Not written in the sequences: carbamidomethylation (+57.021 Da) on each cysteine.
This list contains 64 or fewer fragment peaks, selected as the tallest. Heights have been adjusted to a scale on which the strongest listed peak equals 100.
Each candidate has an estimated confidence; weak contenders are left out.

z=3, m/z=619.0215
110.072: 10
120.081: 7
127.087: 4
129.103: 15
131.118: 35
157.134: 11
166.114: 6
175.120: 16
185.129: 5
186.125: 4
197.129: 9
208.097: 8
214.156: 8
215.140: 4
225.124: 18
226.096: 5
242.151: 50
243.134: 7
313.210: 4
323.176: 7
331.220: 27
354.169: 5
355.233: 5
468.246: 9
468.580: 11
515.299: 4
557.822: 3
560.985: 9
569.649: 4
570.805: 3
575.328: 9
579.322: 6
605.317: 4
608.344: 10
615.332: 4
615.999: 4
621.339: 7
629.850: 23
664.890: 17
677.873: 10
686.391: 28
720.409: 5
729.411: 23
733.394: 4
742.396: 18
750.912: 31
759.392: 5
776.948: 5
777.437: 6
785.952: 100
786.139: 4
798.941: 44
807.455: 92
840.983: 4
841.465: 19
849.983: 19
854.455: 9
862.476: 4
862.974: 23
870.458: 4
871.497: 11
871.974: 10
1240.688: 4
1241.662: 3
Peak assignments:
ion	m/z
y1	175.120
y2	331.220
y2(2+)	166.114
y8(2+)	515.299
y9(2+)	579.322
y10(2+)	629.850
y11(2+)	686.391
y12(2+)	750.912
y13(2+)	807.455
b2	242.151
b3	355.233
y2-H2O	313.210
y9-NH3(2+)	570.805
y10-H2O	1240.688
y10-NH3	1241.662
y10-NH3(2+)	621.339
y11-NH3(2+)	677.873
y13-NH3(2+)	798.941
y14-H2O(2+)	862.476
y14-NH3(2+)	862.974
b2-NH3	225.124
a2	214.156
internal LT-H2O	197.129
internal LT	215.140
internal LE	243.134
Putative IDs:
1. IQLELTQVK(carb)AEIDRR - 85%
Calculated monoisotopic mass: 1854.0323 Da | Error: +5.6 ppm | Bonds covered: 8 of 14 | Measured neutral mass: 1854.043 Da | Residues the ladder does not order: I1-Q2, V8-D13

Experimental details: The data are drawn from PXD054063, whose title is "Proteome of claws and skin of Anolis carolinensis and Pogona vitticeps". Organisms in this study: Anolis carolinensis and Pogona vitticeps. Sample conditions: material: back skin. Digestion enzyme: trypsin. Spectra were recorded on Orbitrap Exploris 480 using HCD fragmentation.